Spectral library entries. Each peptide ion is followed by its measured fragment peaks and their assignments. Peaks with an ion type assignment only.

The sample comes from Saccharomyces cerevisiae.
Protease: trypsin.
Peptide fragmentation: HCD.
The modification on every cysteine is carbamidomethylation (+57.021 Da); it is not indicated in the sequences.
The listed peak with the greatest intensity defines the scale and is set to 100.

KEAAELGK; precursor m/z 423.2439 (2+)
84.045 53 E-H2O immonium
84.081 56 K-NH3 immonium
86.097 65 L/I immonium
101.108 6 a1
102.056 43 E immonium
129.103 90 y1-H2O
130.087 48 y1-NH3
147.114 100 y1
186.126 17 y2-H2O
187.110 7 y2-NH3
204.136 77 y2
254.116 15 internal EAA-H2O
272.127 6 internal EAA
317.222 48 y3
428.255 8 y4-H2O
446.266 9 y4
517.304 14 y5
588.341 11 y6
699.374 34 b7
P(correct): 99%

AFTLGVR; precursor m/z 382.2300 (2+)
72.081 6 V immonium
74.061 3 T immonium
86.097 18 L/I immonium
112.088 1 R-NH3 immonium
120.082 100 F immonium
129.103 9 internal GV-CO
143.119 2 internal LG-CO
157.099 3 internal GV
158.094 8 y1-NH3
171.115 1 internal LG
175.121 19 y1
187.146 11 internal TL-CO
191.120 51 a2
197.131 4 internal TL-H2O
215.141 4 internal TL
219.115 12 b2
221.131 3 internal FT-CO
222.652 1 y4++
231.115 2 internal FT-H2O
249.126 3 internal FT
257.164 3 y2-NH3
272.163 5 internal TLG
274.190 2 y2
302.153 4 b3-H2O
314.186 8 y3-NH3
320.164 3 b3
331.213 28 y3
337.707 6 y6-H2O++
427.271 3 y4-NH3
444.298 24 y4
527.336 3 y5-H2O
528.320 2 y5-NH3
545.346 54 y5
674.405 4 y6-H2O
692.416 3 y6
P(correct): 99%

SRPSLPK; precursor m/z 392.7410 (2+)
84.081 46 K-NH3 immonium
86.097 56 L/I immonium
101.108 5 K immonium
129.103 40 y1-H2O
130.087 14 y1-NH3
147.114 34 y1
226.157 21 y2-H2O
227.116 22 b2-NH3
227.141 4 y2-NH3
244.143 16 b2
244.168 65 y2
400.235 5 a4
410.219 7 b4-H2O
411.203 20 b4-NH3
428.230 35 b4
513.319 100 a5
541.315 78 b5
P(correct): 95%